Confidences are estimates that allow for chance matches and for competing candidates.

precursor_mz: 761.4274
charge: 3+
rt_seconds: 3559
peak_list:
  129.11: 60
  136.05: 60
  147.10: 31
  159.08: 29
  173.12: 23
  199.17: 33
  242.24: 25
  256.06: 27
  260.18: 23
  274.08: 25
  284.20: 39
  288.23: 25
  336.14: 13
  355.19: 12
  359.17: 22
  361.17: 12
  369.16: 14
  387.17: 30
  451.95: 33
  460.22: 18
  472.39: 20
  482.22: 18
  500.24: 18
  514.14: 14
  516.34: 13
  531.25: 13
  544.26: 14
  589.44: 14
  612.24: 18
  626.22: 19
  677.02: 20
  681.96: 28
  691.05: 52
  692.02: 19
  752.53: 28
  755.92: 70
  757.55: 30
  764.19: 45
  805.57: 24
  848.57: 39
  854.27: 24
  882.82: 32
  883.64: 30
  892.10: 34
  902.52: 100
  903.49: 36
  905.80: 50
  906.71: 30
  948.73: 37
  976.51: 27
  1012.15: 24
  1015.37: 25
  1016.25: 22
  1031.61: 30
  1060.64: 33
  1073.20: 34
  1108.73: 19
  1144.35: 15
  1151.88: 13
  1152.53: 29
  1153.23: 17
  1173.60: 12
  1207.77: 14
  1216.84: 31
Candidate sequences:
  GSELLKKPPTSLEPSMDIVLK [secure, 99%]
Calculated mass: 2281.2603 Da; Mass error: +0.0 ppm; Intensity explained: 47%; Bond coverage: 12 of 20; Neutral mass: 2281.260 Da
Fragment matches:
ion	m/z
y1-H2O+	129.11
y1+	147.10
y2-H2O+	242.24
b3-H2O+	256.06
y2+	260.18
b3+	274.08
y3+	359.17
b4-H2O+	369.16
b4+	387.17
y8++	451.95
y4+	472.39
b5-H2O+	482.22
b5+	500.24
b13-H2O++	681.96
b13++	691.05
y14++	764.19
y7+	805.57
b16++	848.57
y16++	892.10
y8+	902.52
y8+ iso1	903.49
b17++	905.80
y17++	948.73
b19++	1012.15
y9+	1031.61

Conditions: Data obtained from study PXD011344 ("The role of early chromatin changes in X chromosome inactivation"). The material is from Mus musculus. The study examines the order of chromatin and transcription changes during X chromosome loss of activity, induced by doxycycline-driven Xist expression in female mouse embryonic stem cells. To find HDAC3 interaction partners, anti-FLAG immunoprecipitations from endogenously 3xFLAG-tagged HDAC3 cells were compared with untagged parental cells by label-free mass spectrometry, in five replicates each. Conditions of this sample: strain: TX1072 female embryonic stem cell line or derived clone; material: embryonic stem cell nuclear extract; extract: anti-FLAG immunoprecipitation, on-bead digest. Protein digestion was performed with trypsin. The peptide ions were fragmented by HCD; the mass spectrometer was Orbitrap Fusion. Low-resolution MS/MS; allow 0.5 m/z on fragment masses.